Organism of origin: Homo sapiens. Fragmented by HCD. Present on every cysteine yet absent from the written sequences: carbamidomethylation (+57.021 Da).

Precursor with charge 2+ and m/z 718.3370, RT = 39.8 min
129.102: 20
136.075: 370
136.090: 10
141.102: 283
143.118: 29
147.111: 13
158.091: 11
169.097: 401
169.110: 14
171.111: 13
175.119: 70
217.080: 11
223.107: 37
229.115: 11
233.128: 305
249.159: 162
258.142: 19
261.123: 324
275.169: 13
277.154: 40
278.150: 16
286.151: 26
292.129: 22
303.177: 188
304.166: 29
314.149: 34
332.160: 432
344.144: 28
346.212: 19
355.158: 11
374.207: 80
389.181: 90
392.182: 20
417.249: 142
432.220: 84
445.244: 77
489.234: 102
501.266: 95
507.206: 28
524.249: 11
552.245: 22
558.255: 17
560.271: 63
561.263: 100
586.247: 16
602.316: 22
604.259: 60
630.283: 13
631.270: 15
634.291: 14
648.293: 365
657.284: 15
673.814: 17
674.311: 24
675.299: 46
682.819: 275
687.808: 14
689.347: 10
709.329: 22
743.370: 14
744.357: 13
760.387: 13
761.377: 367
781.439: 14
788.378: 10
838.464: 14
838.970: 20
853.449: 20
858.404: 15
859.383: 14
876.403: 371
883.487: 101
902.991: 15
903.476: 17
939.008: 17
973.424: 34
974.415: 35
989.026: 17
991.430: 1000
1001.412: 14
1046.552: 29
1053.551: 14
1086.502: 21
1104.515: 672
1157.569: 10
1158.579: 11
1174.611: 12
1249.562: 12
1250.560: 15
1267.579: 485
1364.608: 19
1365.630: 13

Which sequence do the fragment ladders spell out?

Precursor record: m/z 718.3370 | charge 2+ | neutral mass 1434.659 Da.

From a start of water plus a proton (19.018), the y ions read from the C-terminal end:
y1 175.119: +156.101 = R
y2 303.177: +128.058 = Q
y3 432.220: +129.043 = E
y4 561.263: +129.043 = E
y5 648.293: +87.030 = S
y6 761.377: +113.084 = L/I
y7 876.403: +115.026 = D
y8 991.430: +115.027 = D
y9 1104.515: +113.085 = L/I
y10 1267.579: +163.064 = Y
Last y ion to whole peptide (MH+): 168.09 = tentatively A + P, order unknown

The b series is read from the N-terminus and starts from a proton (1.007):
b2 169.097: +168.090 = tentatively A + P, order unknown
b3 332.160: +163.063 = Y
b4 445.244: +113.084 = L/I
b5 560.271: +115.027 = D
b6 675.299: +115.028 = D
b7 788.378: +113.079 = L/I

What the steps support is <168.090>YLDDLSEEQR; they leave the rest open. I and L are not distinguished.

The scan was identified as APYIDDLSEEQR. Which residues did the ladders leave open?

AP accounts for the 168.090 gap (calc. 168.090).
Total: 1434.663 Da calculated, 1434.659 Da from the precursor.

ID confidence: very strong, 99%
Assigned peaks: [(136.075, "Imm-Y"), (141.102, "a(2)"), (158.091, "y(1)-NH3"), (169.097, "b(2)"), (175.119, "y(1)"), (217.080, "int SE"), (233.128, "int PY-CO"), (249.159, "int YI-CO"), (261.123, "int PY"), (277.154, "int YI"), (286.151, "y(2)-NH3"), (303.177, "y(2)"), (304.166, "a(3)"), (314.149, "b(3)-H2O"), (332.160, "b(3)"), (344.144, "int IDD"), (374.207, "int PYI"), (392.182, "int YID"), (417.249, "a(4)"), (432.220, "y(3)"), (445.244, "b(4)"), (489.234, "int PYID"), (507.206, "int YIDD"), (560.271, "b(5)"), (561.263, "y(4)"), (604.259, "int PYIDD"), (630.283, "y(5)-H2O"), (631.270, "y(5)-NH3"), (634.291, "y(10)++"), (648.293, "y(5)"), (657.284, "b(6)-H2O"), (673.814, "y(11)-H2O++"), (674.311, "y(11)-NH3++"), (675.299, "b(6)"), (682.819, "y(11)++"), (709.329, "prec-H2O++"), (743.370, "y(6)-H2O"), (744.357, "y(6)-NH3"), (760.387, "a(7)"), (761.377, "y(6)"), (788.378, "b(7)"), (859.383, "y(7)-NH3"), (876.403, "y(7)"), (973.424, "y(8)-H2O"), (991.430, "y(8)"), (1086.502, "y(9)-H2O"), (1104.515, "y(9)"), (1249.562, "y(10)-H2O"), (1250.560, "y(10)-NH3"), (1267.579, "y(10)")]